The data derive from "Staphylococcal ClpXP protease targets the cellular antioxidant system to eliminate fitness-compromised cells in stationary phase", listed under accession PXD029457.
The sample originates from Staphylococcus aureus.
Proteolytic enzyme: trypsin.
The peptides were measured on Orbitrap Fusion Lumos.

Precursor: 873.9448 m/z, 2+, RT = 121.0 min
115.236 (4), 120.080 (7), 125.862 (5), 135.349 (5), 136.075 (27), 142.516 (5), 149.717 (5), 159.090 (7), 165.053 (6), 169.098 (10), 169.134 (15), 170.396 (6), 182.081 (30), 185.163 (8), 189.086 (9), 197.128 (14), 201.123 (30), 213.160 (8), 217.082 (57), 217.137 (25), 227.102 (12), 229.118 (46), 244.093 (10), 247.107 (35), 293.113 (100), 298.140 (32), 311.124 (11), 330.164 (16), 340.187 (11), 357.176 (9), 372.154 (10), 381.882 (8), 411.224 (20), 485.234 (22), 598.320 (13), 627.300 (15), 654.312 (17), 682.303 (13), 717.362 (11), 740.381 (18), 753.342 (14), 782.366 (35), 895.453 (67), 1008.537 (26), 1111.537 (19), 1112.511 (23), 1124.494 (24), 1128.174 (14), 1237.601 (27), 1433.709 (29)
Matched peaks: 136.075 = Y immonium; 182.081 = y1; 189.086 = a2; 217.082 = b2; 293.113 = y2-H2O; 298.140 = internal PAE; 311.124 = y2; 330.164 = b3; 340.187 = internal ELP; 357.176 = internal EIN; 372.154 = internal NEQ; 411.224 = internal ELPA; 485.234 = internal INEQ; 627.300 = b6; 654.312 = internal PAEINE; 740.381 = b7; 1111.537 = b10
Ranked matches:
1. SELPAEINEQLIVEY, 99%
Chemical formula: C78H123N17O28 | Calculated mass: 1745.8723 Da | Precursor error: +1.5 ppm | Matched intensity: 43% | Taxon: Staphylococcus aureus